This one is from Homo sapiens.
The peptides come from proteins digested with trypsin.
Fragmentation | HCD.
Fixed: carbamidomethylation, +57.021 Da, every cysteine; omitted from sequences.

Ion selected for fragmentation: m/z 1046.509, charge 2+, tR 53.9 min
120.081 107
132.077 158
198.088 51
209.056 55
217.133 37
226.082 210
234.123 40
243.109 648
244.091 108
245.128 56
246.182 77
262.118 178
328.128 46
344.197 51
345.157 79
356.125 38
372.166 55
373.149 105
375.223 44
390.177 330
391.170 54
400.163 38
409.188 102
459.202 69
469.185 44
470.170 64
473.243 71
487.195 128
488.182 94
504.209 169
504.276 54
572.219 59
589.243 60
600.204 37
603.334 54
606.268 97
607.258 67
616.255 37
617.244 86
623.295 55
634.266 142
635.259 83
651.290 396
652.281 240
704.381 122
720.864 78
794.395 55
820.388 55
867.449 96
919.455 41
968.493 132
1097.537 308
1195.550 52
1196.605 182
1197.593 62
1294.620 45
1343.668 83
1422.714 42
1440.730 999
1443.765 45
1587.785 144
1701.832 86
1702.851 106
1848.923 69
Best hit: NQFNFPFVETYTVEEVK selected as M+1 90%
Modifications: none | Molecular formula: C98H139N21O30 | Calculated monoisotopic mass: 2089.9997 Da | Intensity explained: 70% | Neutral mass: 2091.003 Da (M+1 peak)
Annotation:
* 1440.730 = y12
* 243.109 = b2
* 651.290 = b5
* 390.177 = b3
* 1097.537 = y9
* 226.082 = b2-NH3
* 1196.605 = y10
* 262.118 = internal FN
* 1587.785 = y13
* 634.266 = b5-NH3
* 968.493 = y8
* 487.195 = b4-NH3
* 704.381 = y6
* 120.081 = F immonium
* 373.149 = b3-NH3
* 409.188 = internal FNF
* 867.449 = y7
* 1701.832 = y14
* 1343.668 = y11
* 720.864 = y12^2+
* 246.182 = y2
* 473.243 = internal PFVE
* 1848.923 = y15
* 245.128 = internal FP
* 372.166 = b3-H2O
* 794.395 = y13^2+
* 623.295 = a5
* 504.276 = y4
* 603.334 = y5
* 344.197 = internal PFV
* 375.223 = y3
* 1422.714 = y12-H2O
* 234.123 = internal FN-CO
* 217.133 = internal FP-CO